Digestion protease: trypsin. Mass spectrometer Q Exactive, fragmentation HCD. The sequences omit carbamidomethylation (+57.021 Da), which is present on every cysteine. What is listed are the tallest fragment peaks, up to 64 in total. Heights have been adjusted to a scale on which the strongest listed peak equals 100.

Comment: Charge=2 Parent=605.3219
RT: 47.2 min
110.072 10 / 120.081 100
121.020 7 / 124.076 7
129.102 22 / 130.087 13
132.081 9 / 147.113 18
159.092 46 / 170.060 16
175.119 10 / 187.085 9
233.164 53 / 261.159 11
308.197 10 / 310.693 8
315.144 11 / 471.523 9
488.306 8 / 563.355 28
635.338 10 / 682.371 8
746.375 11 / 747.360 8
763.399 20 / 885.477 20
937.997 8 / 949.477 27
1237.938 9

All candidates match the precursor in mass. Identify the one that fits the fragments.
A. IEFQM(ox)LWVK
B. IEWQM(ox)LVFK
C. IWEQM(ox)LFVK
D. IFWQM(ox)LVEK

Answer: D
b and y ions with a match: 1 for A, 1 for B, 1 for C and 6 for D.

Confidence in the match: 0.99
Matched peaks: imm. F (120.08) | y1-H2O (129.10) | y1-NH3 (130.09) | y1 (147.11) | imm. W (159.09) | a2 (233.16) | b2 (261.16) | int WQ (315.14) | y4 (488.31) | y5 (635.34) | y6-NH3 (746.38) | y6 (763.40) | y7-CH4SO (885.48) | y7 (949.48)